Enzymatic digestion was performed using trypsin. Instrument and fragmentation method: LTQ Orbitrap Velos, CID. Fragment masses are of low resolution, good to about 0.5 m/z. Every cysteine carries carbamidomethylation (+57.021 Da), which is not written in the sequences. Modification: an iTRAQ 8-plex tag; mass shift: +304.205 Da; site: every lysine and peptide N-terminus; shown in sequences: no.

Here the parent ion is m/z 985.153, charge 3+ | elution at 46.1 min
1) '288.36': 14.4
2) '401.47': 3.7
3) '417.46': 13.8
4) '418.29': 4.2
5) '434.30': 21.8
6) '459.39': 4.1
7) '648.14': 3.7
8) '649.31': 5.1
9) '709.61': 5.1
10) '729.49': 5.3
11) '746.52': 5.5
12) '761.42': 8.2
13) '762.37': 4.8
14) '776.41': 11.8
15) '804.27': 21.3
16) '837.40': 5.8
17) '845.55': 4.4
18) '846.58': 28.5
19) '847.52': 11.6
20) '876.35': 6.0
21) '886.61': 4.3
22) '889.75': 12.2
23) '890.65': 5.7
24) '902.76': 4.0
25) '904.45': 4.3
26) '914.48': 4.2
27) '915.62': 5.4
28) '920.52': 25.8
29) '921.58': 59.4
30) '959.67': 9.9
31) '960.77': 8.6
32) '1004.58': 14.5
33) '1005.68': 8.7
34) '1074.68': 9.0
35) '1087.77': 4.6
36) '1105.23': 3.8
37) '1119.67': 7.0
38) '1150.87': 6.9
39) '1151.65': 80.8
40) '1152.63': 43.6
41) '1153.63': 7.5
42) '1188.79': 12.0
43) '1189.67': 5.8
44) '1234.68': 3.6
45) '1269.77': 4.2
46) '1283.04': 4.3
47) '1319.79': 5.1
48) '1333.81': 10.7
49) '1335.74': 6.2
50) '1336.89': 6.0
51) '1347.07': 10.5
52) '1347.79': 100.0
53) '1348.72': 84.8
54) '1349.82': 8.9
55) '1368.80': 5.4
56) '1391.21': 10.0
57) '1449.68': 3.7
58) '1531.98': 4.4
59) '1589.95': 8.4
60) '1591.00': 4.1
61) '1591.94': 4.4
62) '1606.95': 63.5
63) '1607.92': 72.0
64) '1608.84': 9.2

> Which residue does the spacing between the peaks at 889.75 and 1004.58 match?
The two peaks differ by 114.83; this matches aspartate (D), residue mass 115.03.

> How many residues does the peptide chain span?
24 amino acid residues.

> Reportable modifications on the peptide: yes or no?
Yes (oxidation on M8).

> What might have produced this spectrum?
ESGPTLDM(+15.99)PVPSSFNDITQEAELR - 99%

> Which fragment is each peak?
288.36 y2 | 417.46 y3 | 418.29 y3 iso1 | 434.30 b1 | 746.52 y13-H2O++ | 776.41 b5 | 804.27 y14++ | 846.58 y7 | 847.52 y7 iso1 | 889.75 b6 | 890.65 b6 iso1 | 959.67 y8 | 1004.58 b7 | 1005.68 b7 iso1 | 1074.68 y9 | 1105.23 b18++ | 1151.65 b8 | 1152.63 b8 iso1 | 1188.79 y10 or y21++ | 1319.79 a10 | 1333.81 b22++ | 1335.74 y11 | 1336.89 y11 iso1 | 1347.79 b10 | 1348.72 b10 iso1 | 1531.98 b12 | 1589.95 y14-NH3 | 1591.00 y14-NH3 iso1 | 1606.95 y14 | 1607.92 y14 iso1